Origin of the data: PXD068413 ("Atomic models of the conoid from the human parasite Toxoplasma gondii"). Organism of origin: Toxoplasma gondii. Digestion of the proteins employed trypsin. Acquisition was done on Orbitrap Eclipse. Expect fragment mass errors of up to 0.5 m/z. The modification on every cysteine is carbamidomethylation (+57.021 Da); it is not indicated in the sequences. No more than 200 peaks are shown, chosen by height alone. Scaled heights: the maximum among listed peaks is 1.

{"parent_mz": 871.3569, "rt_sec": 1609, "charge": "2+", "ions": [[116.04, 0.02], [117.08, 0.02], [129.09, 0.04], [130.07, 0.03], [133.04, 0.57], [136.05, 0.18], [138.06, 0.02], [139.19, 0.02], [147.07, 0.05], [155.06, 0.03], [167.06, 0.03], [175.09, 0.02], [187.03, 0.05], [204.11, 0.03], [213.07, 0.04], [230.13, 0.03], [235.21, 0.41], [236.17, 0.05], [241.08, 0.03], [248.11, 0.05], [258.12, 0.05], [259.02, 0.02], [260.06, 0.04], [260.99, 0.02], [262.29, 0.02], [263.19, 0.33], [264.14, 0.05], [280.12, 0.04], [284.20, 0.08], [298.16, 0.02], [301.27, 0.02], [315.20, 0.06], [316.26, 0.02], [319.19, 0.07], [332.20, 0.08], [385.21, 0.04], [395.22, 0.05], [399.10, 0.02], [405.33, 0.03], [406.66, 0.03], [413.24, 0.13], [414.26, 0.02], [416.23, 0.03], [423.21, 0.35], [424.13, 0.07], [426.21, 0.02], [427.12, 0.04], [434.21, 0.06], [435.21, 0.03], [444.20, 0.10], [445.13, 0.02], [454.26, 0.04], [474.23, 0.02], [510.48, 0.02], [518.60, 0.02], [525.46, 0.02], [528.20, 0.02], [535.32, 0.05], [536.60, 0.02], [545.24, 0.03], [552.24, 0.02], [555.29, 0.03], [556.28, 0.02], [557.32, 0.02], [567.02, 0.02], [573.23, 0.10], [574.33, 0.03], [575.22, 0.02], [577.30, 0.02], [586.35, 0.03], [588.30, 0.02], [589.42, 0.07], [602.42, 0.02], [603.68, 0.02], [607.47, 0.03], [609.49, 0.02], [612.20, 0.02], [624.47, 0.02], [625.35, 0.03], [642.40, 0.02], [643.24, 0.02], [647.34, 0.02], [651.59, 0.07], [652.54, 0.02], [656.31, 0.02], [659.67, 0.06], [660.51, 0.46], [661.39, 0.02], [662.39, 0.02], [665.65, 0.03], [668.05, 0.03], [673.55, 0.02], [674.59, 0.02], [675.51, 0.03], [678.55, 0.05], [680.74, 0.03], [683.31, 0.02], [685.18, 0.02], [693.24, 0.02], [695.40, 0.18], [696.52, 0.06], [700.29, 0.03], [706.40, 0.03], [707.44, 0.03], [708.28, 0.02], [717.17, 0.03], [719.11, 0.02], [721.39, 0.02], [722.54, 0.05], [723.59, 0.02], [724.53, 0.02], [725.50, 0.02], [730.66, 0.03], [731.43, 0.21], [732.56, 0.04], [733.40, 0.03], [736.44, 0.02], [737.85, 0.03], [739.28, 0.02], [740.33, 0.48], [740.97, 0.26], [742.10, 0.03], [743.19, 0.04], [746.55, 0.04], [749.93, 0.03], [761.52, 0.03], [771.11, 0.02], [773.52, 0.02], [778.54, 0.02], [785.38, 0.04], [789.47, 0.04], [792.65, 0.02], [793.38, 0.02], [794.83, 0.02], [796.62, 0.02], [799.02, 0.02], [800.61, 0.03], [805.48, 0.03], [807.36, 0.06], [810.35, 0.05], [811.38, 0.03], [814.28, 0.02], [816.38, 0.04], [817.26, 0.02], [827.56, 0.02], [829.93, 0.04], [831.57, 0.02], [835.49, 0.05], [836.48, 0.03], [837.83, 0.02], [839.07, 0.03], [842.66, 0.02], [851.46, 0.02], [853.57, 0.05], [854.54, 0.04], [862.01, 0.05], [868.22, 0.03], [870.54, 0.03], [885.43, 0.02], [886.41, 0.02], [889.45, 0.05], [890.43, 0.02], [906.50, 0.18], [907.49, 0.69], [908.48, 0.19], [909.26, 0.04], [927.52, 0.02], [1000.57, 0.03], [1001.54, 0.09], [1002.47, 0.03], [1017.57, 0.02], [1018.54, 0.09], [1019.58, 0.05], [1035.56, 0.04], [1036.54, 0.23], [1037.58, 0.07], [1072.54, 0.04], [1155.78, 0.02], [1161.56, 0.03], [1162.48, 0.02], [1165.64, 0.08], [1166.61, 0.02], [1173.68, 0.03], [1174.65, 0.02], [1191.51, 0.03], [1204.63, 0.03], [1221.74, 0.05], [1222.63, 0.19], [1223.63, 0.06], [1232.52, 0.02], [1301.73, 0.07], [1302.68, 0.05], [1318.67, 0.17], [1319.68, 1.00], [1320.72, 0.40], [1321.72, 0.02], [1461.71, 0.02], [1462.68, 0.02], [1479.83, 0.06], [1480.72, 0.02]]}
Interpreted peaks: 235.21 a2, 263.19 b2, 405.33 b3-H2O, 423.21 b3, 424.13 b3 isotope, 535.32 y5, 577.30 b5, 660.51 y12²⁺, 695.40 y6, 696.52 y6 isotope, 706.40 b6, 731.43 y13-H2O²⁺, 740.33 y13²⁺, 810.35 y7, 811.38 y7 isotope, 835.49 b7, 836.48 b7 isotope, 889.45 y8-H2O, 907.49 y8, 908.48 y8 isotope, 1018.54 y9-H2O, 1036.54 y9, 1037.58 y9 isotope, 1165.64 y10, 1166.61 y10 isotope, 1222.63 y11, 1223.63 y11 isotope, 1319.68 y12, 1320.72 y12 isotope, 1462.68 y13-NH3
Best match: YVCPGEEPN[Deamidated]CTDATK 99%
Modified residues: deamidation on N9; Precursor error: +1.2 ppm; Matched intensity: 47%; Neutral mass: 1740.699 Da; Stretches of unproven order: Y1-V2, T11-K15